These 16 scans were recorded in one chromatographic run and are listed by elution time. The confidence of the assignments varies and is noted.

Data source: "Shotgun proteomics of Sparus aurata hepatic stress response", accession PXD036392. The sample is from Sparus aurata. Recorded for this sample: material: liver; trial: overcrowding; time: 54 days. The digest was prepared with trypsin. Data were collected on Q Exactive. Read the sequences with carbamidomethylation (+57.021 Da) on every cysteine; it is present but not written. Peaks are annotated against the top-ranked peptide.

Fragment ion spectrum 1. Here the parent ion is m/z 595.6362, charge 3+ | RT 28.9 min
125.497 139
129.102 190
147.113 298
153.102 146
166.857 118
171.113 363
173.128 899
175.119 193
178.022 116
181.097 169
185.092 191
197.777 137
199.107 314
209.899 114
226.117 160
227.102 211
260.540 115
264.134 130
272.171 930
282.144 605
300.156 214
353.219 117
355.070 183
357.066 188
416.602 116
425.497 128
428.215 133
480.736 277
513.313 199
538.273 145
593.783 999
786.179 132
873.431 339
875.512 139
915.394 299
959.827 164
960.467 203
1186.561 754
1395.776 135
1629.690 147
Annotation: y1 +R (175.119), y2 +P (272.171), y4 +HE (538.273), y7 +PHT (873.431), y8 +S (960.467), y8^2 (480.736), y10 +PE (1186.561), y10^2 (593.783), y7-H2O^2 (428.215), a2 (173.128), internal-PT-CO (171.113), internal-PT-H2O (181.097), internal-SP (185.092), internal-PT (199.107), internal-PE (227.102), internal-PTT-H2O (282.144), internal-PTT (300.156)
Top candidate: SLPTTVPESPHTHEPR - 90%
Modifications: none
Protein: La ribonucleoprotein 1B (larp1b, A0A671XEP1)
Observed mass: 1783.887 Da
Residues the ladder does not order: S1-V6, P7-E8, P10-T12, H13-E14

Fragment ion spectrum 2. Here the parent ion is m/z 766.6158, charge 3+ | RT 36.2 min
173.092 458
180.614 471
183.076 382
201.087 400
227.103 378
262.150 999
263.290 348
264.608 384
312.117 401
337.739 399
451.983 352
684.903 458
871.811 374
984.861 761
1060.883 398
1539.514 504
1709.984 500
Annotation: y2 +SR (262.150), y15^2 (871.811), y17^2 +PE (984.861), b2 +EA (201.087), b2-H2O (183.076), b3-H2O (312.117), a2 (173.092), internal-EP (227.103)
Top candidate: EAEPEAGDDREMDMDDDDSR - 60%
Observed mass: 2296.826 Da

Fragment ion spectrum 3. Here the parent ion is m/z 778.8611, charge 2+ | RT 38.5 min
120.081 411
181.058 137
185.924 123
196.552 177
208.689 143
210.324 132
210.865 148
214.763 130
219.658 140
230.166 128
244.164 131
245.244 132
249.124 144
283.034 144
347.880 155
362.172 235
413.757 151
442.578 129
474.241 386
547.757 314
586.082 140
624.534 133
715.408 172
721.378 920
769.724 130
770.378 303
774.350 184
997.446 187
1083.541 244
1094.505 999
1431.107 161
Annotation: y10 (997.446), y11 +P (1094.505), y11^2 (547.757), b3 +VDF (362.172), imm(F) (120.081)
Top candidate: VDFTPSTSTSTSGNR - 60%
Observed mass: 1555.708 Da

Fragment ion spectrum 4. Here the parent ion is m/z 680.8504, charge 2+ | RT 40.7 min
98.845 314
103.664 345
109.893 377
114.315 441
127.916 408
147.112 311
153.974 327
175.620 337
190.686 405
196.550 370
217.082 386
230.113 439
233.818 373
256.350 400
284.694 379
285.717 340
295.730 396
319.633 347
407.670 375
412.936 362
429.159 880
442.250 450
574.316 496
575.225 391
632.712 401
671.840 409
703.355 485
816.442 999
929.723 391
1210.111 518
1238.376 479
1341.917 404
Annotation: y1 +K (147.112), y5 (574.316), y6 +E (703.355), y7 +L (816.442), b2 +QT (230.113), b4-NH3 (429.159), precursor-H2O^2 (671.840)
Top candidate: QTSEVLEVQEAK - 90%
Modifications: none
Protein: glycogenin glucosyltransferase (gyg2, A0A671YCY6)
Observed mass: 1359.686 Da
Residues the ladder does not order: Q1-T2, S3-V5, V8-A11

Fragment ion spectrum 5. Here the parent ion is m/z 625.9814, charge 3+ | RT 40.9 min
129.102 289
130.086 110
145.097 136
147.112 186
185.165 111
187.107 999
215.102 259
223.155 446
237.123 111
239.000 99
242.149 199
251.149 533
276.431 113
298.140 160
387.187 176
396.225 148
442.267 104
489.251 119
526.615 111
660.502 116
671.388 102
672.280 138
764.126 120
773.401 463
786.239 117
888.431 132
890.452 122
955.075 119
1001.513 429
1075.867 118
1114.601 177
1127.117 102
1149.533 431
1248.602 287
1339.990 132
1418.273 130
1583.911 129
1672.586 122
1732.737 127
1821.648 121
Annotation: y1 +K (147.112), y8 (890.452), y11 +GSD (1149.533), y12 +V (1248.602), b2 +DV (215.102), b4 +TA (387.187), y1-H2O (129.102), y1-NH3 (130.086), b3-H2O (298.140), a2 (187.107), internal-GAL (242.149)
Top candidate: DVTAGALVGSDGEEQTAKK - 90%
Modifications: none
Protein: Vitamin K-dependent gamma-carboxylase (GGCX, A1KXW0)
Observed mass: 1874.922 Da
Residues the ladder does not order: D1-V2, T3-A4, G5-L7, G9-D11, G12-K18

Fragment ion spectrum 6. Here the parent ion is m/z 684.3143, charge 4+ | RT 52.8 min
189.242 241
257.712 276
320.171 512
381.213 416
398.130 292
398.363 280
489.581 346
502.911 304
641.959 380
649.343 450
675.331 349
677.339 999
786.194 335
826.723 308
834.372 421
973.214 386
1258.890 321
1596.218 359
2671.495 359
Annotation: b2 +RY (320.171), b5 +PPY (677.339), b15^2 (834.372), y13-NH3^2 (675.331), a5 (649.343)
Top candidate: RYPPYFGGEGDENQGGPDQGNRPAR - 60%
Observed mass: 2733.228 Da

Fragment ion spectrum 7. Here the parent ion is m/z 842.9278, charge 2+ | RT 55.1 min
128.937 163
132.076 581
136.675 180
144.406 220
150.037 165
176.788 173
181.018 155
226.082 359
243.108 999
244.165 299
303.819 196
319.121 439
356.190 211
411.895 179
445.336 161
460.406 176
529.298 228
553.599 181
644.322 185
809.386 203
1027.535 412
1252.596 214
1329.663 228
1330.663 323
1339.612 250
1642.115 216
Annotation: y2 +PK (244.165), y5 +VDA (529.298), y6 +D (644.322), y10 (1027.535), y13 +SQS (1329.663), b2 +NQ (243.108), b3 +I (356.190), b2-NH3 (226.082), y13 isotope (1330.663)
Top candidate: NQISQSGVQVDVDAPK - 90%
Modifications: none
Protein: Keratin 18b (LOC115584132, A0A671XAV3)
Observed mass: 1683.841 Da
Residues the ladder does not order: N1-Q2, S4-S6, G7-V10, V12-A14, P15-K16

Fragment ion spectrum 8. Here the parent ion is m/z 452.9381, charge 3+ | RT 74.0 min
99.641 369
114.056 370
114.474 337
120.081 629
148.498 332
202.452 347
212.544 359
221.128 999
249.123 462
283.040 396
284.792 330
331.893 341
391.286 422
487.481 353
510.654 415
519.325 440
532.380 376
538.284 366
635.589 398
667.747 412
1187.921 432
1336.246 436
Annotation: y10^2 (519.325), b2 +TF (249.123), a2 (221.128), imm(F) (120.081)
Top candidate: TFAPGRPLSALVK - 60%
Observed mass: 1355.792 Da

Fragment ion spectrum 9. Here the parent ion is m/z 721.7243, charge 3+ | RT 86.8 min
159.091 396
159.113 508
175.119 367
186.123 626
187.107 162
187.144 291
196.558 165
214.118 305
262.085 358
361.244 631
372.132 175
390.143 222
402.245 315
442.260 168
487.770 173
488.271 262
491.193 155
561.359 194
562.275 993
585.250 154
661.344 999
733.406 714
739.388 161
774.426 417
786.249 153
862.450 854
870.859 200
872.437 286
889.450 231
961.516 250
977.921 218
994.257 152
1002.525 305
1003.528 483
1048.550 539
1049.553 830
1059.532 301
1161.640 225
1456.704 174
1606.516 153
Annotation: y3 +TLK (361.244), y5 +TV (561.359), y7 +GD (733.406), y8 +E (862.450), y9 +V (961.516), y10 +S (1048.550), y11 +I (1161.640), b3 +VGG (214.118), b9 (889.450), b10 +L (1002.525), a3 (186.123), internal-GGM[Oxidation] (262.085)
Top candidate: VGGM[Oxidation]TKPTTLISVEGDTVTLK - 90%
Modifications: oxidation on M4
Observed mass: 2162.151 Da
Residues the ladder does not order: V1-G3, M4-T9, G15-D16, T17-V18, T19-K21

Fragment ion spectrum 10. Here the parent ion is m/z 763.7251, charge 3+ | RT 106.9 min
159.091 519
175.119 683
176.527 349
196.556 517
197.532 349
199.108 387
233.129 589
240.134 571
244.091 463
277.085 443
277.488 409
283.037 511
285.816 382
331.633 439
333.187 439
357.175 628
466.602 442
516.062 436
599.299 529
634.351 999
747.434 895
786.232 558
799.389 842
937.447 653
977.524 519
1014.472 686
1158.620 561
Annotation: y1 +R (175.119), y3 +GT (333.187), y6 +TSL (634.351), y7 +L (747.434), y9 +TE (977.524), b3 +IDQ (357.175), b5 +LE (599.299), b9 (1014.472), internal-DQ (244.091)
Top candidate: IDQLETENAVQATELTSLGTR - 90%
Modifications: none
Observed mass: 2288.153 Da
Residues the ladder does not order: I1-Q3, L4-E5, T6-A9, V10-A12, T13-E14, T16-L18, G19-T20

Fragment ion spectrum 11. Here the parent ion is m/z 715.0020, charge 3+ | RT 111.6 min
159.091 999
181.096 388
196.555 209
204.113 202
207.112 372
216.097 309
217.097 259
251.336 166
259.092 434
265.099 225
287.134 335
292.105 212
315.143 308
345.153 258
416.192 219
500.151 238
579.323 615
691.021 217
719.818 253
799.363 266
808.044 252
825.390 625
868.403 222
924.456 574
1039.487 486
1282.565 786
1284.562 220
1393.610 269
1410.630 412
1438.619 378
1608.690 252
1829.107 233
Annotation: y4 (579.323), y6 +MD (825.390), y7 +V (924.456), y8 +D (1039.487), y10 +NE (1282.565), y11 +Q (1410.630), y11-NH3 (1393.610), b2-H2O (217.097), b3-H2O (345.153), b4-H2O (416.192), a2 (207.112), internal-SQ (216.097), internal-SQA (287.134), internal-WQ (315.143), imm(W) (159.091)
Top candidate: FSQALWQNEDVMDEFKR - 90%
Modifications: none
Protein: Dehydrogenase/reductase (SDR family) member 4 (dhrs4, A0A671UR37)
Observed mass: 2141.984 Da
Residues the ladder does not order: F1-W6, N8-E9, M12-D13, E14-R17

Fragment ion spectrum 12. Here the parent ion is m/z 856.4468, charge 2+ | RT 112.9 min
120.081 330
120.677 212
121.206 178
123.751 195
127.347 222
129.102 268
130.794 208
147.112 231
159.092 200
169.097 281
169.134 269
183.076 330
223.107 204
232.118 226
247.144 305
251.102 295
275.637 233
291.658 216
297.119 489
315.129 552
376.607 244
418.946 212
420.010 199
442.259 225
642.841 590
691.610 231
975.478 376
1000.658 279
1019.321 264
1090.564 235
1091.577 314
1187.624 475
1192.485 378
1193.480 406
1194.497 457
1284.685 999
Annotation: y1 +K (147.112), y11 (1090.564), y12 +P (1187.624), y13 +P (1284.685), y13^2 (642.841), b3 +EAN (315.129), y1-H2O (129.102), b2-H2O (183.076), b3-H2O (297.119), imm(W) (159.092)
Top candidate: EANLPPGGMAAVGLTWK - 90%
Modifications: none
Protein: Fatty acid synthase (FASN, A0A671VFH0)
Observed mass: 1710.879 Da
Residues the ladder does not order: E1-N3, G7-W16

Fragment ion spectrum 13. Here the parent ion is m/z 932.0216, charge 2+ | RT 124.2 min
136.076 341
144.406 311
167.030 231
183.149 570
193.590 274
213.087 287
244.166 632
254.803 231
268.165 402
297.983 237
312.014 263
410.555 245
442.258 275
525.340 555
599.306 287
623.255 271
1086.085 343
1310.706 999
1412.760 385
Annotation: y2 +PK (244.166), y5 +PAL (525.340), y12 (1310.706), b3 +IGP (268.165)
Top candidate: IGPIATPDFIQNAPALPK - 60%
Observed mass: 1862.029 Da

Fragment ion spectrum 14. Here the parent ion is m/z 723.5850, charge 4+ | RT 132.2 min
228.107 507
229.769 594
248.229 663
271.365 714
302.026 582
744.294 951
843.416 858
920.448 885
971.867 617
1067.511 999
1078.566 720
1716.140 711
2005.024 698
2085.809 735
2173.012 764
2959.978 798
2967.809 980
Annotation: y7 (920.448), y8 +F (1067.511), y14^2 (843.416), b6 (744.294)
Top candidate: DQHDTFFLSDPALAHEFPQDYLER - 60%
Observed mass: 2890.311 Da

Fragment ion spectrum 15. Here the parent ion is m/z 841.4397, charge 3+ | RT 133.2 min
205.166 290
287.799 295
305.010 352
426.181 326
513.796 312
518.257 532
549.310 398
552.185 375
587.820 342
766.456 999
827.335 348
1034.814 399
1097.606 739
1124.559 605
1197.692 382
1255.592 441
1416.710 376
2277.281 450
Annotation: y4 (518.257), y10 (1124.559), y11 +M (1255.592), b7 (766.456), b9^2 +PY (513.796), b10 +A (1097.606), b10^2 (549.310)
Top candidate: RLPALTNPYAVAMTSYALAQENK - 90%
Modifications: none
Observed mass: 2521.297 Da
Residues the ladder does not order: R1-N7, P8-Y9, V11-A12, T14-A19, Q20-K23

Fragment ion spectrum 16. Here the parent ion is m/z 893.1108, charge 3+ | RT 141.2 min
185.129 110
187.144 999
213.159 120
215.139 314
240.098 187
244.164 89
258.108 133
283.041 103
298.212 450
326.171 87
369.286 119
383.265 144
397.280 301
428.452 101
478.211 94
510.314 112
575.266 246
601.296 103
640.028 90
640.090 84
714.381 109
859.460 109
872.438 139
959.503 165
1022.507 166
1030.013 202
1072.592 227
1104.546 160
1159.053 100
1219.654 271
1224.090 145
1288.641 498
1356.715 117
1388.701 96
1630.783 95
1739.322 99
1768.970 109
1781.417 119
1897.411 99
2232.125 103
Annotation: y4 (510.314), y8 (959.503), y9 +L (1072.592), y10 +F (1219.654), y11 +H (1356.715), y13 +CN (1630.783), y14^2 +I (872.438), y17^2 +SLD (1030.013), y21^2 (1288.641), b2 +TI (215.139), y19-NH3^2 (1159.053), b3-H2O (326.171), b5-H2O (601.296), a2 (187.144), internal-EQ-H2O (240.098), internal-EQ (258.108)
Top candidate: TIEQFSLDICNHFLTSFNHVVR - 90%
Modifications: only the fixed ones
Protein: Uricase (uox, A0A671YRD6)
Observed mass: 2676.311 Da
Residues the ladder does not order: E3-F5, S6-D8, C10-N11, T15-N18, H19-R22